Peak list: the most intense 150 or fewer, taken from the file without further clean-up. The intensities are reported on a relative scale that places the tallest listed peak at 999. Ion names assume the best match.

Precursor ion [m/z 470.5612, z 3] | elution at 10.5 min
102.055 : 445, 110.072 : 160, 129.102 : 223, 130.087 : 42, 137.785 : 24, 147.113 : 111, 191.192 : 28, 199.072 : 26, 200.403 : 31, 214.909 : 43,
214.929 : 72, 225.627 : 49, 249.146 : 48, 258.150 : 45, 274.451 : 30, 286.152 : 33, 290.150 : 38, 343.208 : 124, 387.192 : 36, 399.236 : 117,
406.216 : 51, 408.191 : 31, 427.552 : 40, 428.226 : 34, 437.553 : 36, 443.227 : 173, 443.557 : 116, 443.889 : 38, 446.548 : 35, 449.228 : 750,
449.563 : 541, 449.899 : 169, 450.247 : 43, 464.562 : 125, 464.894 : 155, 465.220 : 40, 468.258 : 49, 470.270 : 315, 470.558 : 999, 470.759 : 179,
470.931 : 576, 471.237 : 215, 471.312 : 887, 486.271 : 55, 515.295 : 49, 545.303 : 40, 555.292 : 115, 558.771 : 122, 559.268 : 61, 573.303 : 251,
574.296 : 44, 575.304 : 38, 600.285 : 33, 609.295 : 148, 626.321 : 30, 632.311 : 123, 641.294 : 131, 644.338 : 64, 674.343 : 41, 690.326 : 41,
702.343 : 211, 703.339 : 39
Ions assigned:
147.113	y1
450.247	y3
225.627	y3++
290.150	y4++
286.152	b2
399.236	b3
486.271	b4
573.303	b5
702.343	b6
558.771	b9++
129.102	y1-H2O
130.087	y1-NH3
515.295	y4-CH4SO
258.150	y4-CH4SO++
644.338	y5-CH4SO
690.326	y5-H2O
632.311	y10-NH3++
468.258	b4-H2O
555.292	b5-H2O
102.055	a1
545.303	a5
449.228	prec-CH4SO+++
464.562	prec-H2O+++
464.894	prec-NH3+++
449.563	prec-CH4SO+++ 13C
449.899	prec-CH4SO+++ 13C2
559.268	b9++ 13C
Leading candidate: ERISSEEERM[Oxidation]K, 99%
Chemical formula: C55H96N18O23S; Monoisotopic mass: 1408.6616 Da; Mass error: +0.1 ppm; Cleavages seen: 9 of 10; Protein match: MICOS complex subunit Mic19 (Chchd3, Q9CRB9); Residues: 109-119; Protein's organism: Mus musculus; Observed mass: 1408.662 Da; Residues whose order the peaks leave open: E1-R2

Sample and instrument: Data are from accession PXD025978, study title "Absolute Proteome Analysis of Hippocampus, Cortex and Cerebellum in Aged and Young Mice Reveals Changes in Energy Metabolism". Material from Mus musculus was analysed. Experimental condition: strain: C57BL/10J; extract: SDS lysate, MED FASP LysC and trypsin digest. Protease used: trypsin. Mass spectrometer Q Exactive HF, fragmentation HCD.